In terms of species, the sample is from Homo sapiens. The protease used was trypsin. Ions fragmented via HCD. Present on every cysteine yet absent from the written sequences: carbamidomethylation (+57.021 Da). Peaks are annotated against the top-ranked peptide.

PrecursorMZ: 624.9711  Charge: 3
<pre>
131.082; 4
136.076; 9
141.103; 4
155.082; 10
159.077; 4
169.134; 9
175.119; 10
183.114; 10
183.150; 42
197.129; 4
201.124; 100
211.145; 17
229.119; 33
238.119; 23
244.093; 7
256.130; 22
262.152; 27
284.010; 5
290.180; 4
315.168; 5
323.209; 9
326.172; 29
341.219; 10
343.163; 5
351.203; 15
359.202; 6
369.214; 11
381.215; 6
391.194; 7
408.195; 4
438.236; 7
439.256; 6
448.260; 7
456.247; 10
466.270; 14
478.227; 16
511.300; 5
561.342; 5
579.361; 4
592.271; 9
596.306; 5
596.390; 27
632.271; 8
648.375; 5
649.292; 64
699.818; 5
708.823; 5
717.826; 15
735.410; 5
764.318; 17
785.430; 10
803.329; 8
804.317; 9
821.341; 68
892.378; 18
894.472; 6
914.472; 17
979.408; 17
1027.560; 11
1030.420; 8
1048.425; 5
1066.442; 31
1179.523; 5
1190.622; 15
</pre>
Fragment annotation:
m/z 131.08: internal-GT-CO
m/z 155.08: internal-PG
m/z 159.08: internal-GT
m/z 175.12: y1+
m/z 183.15: internal-LP-CO
m/z 201.12: a2+
m/z 211.15: internal-LP
m/z 229.12: b2+
m/z 238.12: internal-PGT-H2O
m/z 244.09: internal-AGD
m/z 256.13: internal-PGT
m/z 262.15: y2+
m/z 326.17: b3+
m/z 369.21: internal-IPGT
m/z 391.19: y3+
m/z 439.26: b4+
m/z 456.25: internal-PGTIS
m/z 466.27: internal-PIPGT
m/z 478.23: y4+
m/z 592.27: y5+
m/z 632.27: y6-NH3+
m/z 649.29: y6+
m/z 708.82: y15-H2O++
m/z 717.83: y15++
m/z 764.32: y7+
m/z 803.33: y8-H2O+
m/z 804.32: y8-NH3+
m/z 821.34: y8+
m/z 892.38: y9+
m/z 979.41: y10+
m/z 1048.43: y11-H2O+
m/z 1066.44: y11+
m/z 1179.52: y12+
Best hit: DLPIPGTISSAGDGNSESR (99%)
Mods: none
Bond coverage: 15 of 18
Species: Homo sapiens
Neutral mass: 1871.891 Da
Stretches of unproven order: D1-L2, P5-T7